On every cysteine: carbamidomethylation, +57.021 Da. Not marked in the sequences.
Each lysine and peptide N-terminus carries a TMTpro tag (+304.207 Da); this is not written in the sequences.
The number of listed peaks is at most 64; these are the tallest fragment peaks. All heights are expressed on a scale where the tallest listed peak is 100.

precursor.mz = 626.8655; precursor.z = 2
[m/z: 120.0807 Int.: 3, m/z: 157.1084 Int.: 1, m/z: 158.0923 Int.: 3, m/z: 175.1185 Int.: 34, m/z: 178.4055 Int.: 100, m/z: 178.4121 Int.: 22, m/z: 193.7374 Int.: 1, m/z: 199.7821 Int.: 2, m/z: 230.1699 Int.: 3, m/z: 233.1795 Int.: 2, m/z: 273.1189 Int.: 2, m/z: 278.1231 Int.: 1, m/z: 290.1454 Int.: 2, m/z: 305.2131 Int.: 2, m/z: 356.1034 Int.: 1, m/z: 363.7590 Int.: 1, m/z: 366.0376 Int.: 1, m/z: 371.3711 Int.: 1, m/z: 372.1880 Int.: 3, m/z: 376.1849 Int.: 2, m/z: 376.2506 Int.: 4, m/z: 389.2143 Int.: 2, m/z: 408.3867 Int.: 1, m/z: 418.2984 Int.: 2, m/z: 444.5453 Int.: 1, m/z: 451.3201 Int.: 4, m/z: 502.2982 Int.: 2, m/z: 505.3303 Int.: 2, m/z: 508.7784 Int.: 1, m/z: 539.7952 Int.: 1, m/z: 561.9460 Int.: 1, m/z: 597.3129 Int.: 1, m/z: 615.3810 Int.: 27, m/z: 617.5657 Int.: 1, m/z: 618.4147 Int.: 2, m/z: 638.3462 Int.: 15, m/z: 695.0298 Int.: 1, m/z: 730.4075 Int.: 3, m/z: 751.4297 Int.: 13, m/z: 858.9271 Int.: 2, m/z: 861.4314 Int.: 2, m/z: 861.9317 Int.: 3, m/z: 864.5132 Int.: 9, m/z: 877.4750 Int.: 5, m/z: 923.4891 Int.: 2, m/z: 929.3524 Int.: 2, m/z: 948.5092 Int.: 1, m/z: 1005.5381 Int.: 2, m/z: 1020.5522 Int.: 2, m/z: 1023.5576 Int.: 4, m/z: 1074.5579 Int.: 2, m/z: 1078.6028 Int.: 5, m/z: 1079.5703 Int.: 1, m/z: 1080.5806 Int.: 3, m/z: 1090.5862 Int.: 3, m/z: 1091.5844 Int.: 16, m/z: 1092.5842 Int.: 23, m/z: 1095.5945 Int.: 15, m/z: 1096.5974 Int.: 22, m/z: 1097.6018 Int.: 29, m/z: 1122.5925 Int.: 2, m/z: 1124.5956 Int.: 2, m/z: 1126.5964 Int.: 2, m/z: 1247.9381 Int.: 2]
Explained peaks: 175.1185 = y1 | 290.1454 = y2 | 389.2143 = y3 | 502.2982 = y4 | 615.3810 = y5 | 730.4075 = y6 | 877.4750 = y7 | 376.2506 = b1 | 638.3462 = b3 | 751.4297 = b4 | 864.5132 = b5 | 1078.6028 = b7 | 157.1084 = y1-H2O | 158.0923 = y1-NH3 | 273.1189 = y2-NH3 | 372.1880 = y3-NH3 | 376.1849 = internal-FDL | 120.0807 = immonium F | 305.2131 = cleaved tag
Call: AFDLIVDR
Confidence in the match: near certain
Precursor error: +1.3 ppm
Matched intensity: 32%
Bond coverage: 7 of 7
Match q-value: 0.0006
Protein match: NADH dehydrogenase [ubiquinone] 1 beta subcomplex subunit 10 (NDUFB10, O96000)
Neutral mass: 1251.716 Da

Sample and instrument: Origin (species): Homo sapiens. The protein sample was treated with trypsin for digestion. Mass spectrometer Orbitrap Fusion Lumos, fragmentation HCD.